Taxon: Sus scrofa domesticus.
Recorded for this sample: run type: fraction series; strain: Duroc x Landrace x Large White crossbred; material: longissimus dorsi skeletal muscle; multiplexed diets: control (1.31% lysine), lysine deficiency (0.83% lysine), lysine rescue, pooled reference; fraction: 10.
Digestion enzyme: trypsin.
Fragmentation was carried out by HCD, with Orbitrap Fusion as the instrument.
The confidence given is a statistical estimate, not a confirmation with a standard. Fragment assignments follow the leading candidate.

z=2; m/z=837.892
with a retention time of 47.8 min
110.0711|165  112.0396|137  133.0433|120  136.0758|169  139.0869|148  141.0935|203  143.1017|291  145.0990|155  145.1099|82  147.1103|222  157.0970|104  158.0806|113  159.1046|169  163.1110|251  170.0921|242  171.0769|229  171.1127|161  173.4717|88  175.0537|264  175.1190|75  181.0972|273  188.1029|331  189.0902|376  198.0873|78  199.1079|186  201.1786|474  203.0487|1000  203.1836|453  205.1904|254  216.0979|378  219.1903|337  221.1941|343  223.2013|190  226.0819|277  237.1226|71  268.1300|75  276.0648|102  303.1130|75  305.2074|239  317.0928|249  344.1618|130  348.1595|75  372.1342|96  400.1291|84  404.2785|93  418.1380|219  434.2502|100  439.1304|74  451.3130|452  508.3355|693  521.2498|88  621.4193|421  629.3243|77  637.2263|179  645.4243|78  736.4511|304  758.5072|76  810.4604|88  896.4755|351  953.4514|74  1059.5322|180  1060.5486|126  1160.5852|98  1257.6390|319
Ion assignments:
| m/z | ion |
|---|---|
| 451.3130 | y1 +K[iTRAQ8plex] |
| 508.3355 | y2 +G |
| 621.4193 | y3 +L |
| 736.4511 | y4 +D |
| 896.4755 | y5 +C[Carbamidomethyl] |
| 1059.5322 | y6 +Y |
| 1160.5852 | y7 +T |
| 1257.6390 | y8 +P |
| 629.3243 | y8++ |
| 203.0487 | b1 +[Acetyl]-C[Carbamidomethyl] |
| 317.0928 | b2 +N |
| 418.1380 | b3 +T |
| 400.1291 | b3-H2O |
| 175.0537 | a1 |
| 637.2263 | internal-PTYC[Carbamidomethyl]D |
| 133.0433 | imm C(cam) |
| 136.0758 | imm Y |
Candidates:
  [Acetyl]-C[Carbamidomethyl]NTPTYC[Carbamidomethyl]DLGK[iTRAQ8plex]	very strong
Share of listed intensity explained: 38%; Bond coverage: 10 of 10; Observed mass: 1673.769 Da; Residues whose order the peaks leave open: none